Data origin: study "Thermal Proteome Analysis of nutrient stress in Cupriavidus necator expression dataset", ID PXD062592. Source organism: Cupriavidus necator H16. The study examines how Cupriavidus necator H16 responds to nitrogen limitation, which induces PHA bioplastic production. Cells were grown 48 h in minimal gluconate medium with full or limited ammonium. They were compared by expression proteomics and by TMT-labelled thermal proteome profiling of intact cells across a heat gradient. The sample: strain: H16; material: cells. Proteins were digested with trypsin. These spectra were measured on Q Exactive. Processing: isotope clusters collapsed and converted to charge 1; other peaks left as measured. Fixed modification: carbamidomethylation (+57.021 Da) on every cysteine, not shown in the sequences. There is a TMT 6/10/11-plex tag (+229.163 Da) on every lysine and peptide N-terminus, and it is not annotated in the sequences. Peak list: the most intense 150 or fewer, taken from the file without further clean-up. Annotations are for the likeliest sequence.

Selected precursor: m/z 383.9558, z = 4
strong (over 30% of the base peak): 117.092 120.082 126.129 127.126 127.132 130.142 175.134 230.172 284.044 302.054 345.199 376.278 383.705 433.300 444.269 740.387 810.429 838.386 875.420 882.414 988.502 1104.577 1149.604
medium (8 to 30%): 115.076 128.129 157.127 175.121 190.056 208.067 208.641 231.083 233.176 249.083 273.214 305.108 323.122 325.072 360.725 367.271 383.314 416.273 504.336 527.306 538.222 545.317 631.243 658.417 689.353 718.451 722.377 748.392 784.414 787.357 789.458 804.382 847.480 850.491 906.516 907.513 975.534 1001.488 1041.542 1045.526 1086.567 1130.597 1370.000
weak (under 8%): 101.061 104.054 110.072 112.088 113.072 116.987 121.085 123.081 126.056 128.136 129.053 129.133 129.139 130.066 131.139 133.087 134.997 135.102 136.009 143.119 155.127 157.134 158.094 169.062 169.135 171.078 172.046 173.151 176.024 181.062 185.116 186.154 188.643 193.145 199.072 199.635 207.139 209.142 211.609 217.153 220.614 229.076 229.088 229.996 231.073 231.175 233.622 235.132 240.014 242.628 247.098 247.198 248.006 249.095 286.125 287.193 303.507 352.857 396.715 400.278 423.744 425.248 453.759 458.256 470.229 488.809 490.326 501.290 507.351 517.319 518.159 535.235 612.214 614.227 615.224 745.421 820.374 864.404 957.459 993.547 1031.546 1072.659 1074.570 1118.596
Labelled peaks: {"120.08": "immonium F", "121.09": "immonium F iso1", "126.13": "reporter ion", "127.13": "reporter ion", "127.13": "reporter ion", "128.13": "reporter ion", "128.14": "reporter ion", "129.13": "reporter ion", "129.14": "reporter ion", "130.14": "reporter ion", "131.14": "reporter ion", "188.64": "y1++", "208.64": "y2-NH3++", "209.14": "y2-NH3++ iso1", "217.15": "y2++", "230.17": "intact tag", "231.18": "intact tag iso1", "345.20": "b1", "376.28": "y1", "416.27": "a2", "433.30": "y2", "444.27": "b2", "504.34": "y3", "517.32": "a3", "527.31": "b3-H2O", "545.32": "b3", "787.36": "y5-NH3", "804.38": "y5", "864.40": "b6-H2O", "875.42": "y6", "882.41": "b6", "988.50": "y7"}
Likeliest peptide: DVTLADFAGK, carrying a calcium ion in place of two protons (+37.947 Da) at an undetermined site (0.90)
From protein: Thiol peroxidase (tpx, Q0K6X1) | Residues: 36-45